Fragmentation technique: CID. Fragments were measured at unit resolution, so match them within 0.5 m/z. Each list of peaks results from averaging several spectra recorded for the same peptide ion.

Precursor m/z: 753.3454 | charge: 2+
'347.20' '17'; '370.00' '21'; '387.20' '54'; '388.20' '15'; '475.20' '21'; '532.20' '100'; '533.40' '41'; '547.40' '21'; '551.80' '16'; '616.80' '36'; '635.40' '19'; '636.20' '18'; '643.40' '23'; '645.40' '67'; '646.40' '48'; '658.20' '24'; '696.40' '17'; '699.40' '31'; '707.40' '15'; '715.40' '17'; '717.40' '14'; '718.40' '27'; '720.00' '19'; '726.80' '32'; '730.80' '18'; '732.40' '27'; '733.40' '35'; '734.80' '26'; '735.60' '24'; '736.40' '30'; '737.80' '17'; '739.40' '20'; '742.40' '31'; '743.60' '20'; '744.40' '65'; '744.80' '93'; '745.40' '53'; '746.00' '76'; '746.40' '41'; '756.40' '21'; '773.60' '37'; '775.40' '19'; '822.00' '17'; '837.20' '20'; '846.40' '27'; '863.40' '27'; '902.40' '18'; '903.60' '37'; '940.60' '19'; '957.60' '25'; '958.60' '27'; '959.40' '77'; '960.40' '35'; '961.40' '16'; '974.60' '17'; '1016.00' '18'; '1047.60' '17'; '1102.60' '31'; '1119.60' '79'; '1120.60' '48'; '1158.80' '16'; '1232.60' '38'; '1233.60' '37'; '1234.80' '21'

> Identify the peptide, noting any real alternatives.
C[Carbamidomethyl]LLC[Carbamidomethyl]GEQLGGAGDR
Confidence: secure

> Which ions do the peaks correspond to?
347.20 -> y3 | 387.20 -> b3 | 388.20 -> b3 M+1 | 475.20 -> y5 | 532.20 -> y6 | 547.40 -> b4 | 616.80 -> y12++ | 645.40 -> y7 | 715.40 -> b6-H2O | 733.40 -> b6 | 744.80 -> p-H2O++ | 756.40 -> y8-NH3 | 773.60 -> y8 | 902.40 -> y9 | 957.60 -> b8-NH3 | 959.40 -> y10 | 960.40 -> y10 M+1 | 974.60 -> b8 | 1119.60 -> y11 | 1120.60 -> y11 M+1 | 1232.60 -> y12 | 1233.60 -> y12 M+1

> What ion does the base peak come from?
Assignment for m/z 532.20: y6, i.e. the last 6 residues (GGAGDR), charge 1+.